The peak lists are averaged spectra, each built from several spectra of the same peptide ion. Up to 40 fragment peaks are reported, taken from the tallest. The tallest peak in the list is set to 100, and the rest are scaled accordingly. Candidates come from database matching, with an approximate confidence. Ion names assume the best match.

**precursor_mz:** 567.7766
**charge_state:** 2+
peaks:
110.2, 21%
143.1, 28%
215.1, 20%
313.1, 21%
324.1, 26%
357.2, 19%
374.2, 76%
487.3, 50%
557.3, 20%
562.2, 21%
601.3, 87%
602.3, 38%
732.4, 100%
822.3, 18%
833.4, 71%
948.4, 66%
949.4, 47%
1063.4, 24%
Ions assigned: 374.2 [y(4)] | 487.3 [y(5) +L] | 601.3 [y(6) +N] | 732.4 [y(7) +M] | 833.4 [y(8) +T] | 948.4 [y(9) +D] | 1063.4 [y(10) +D] | 357.2 [y(4)-NH3] | 602.3 [y(6) isotope] | 949.4 [y(9) isotope]
Proposed sequence: ADDTMNLGGIK 99%
PTMs: none
Theoretical neutral mass: 1133.5387 Da
Explained intensity: 77%

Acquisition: The sample was sourced from Zea mays. The technique used to fragment the peptides was HCD. MS2 resolution: low (0.5 m/z tolerance).